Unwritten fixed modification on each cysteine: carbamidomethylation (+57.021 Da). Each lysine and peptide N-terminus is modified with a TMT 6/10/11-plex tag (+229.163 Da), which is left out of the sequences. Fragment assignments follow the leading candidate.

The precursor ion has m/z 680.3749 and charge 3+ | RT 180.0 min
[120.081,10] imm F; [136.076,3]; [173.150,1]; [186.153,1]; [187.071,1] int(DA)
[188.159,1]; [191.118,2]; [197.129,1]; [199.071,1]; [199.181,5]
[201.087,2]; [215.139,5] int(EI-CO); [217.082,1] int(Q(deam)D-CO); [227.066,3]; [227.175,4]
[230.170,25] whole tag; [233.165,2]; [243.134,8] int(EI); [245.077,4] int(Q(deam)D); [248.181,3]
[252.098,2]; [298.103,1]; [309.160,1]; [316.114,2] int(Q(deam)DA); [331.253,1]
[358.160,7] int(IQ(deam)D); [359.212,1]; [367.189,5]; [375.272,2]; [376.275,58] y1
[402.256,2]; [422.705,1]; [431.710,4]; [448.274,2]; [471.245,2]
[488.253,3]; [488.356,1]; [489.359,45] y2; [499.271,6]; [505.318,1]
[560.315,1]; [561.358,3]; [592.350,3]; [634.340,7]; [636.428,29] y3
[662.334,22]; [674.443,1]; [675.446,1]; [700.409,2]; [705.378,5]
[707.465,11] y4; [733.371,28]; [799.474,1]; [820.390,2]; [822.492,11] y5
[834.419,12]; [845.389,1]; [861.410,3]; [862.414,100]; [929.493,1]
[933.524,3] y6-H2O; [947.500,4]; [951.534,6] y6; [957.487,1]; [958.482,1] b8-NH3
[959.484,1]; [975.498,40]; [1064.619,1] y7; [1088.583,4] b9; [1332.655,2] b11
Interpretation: GAFGVGQEIQ(deam)DAFLK (weak); else GAFGVGQEQ(deam)IDAFLK (very weak)
Two adjacent residues could be the other way round.
Measured neutral mass: 2038.103 Da

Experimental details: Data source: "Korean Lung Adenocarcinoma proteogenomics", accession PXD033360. The sample was obtained from Homo sapiens. Recorded for this sample: material: lung tissue; clinical group: never-smoker lung adenocarcinoma without EGFR or ALK alteration; extract: tryptic peptides, high-pH reversed-phase fraction, global proteome; fraction: 14. The peptides come from proteins digested with trypsin. Tandem mass spectra were obtained on Q Exactive by means of HCD fragmentation.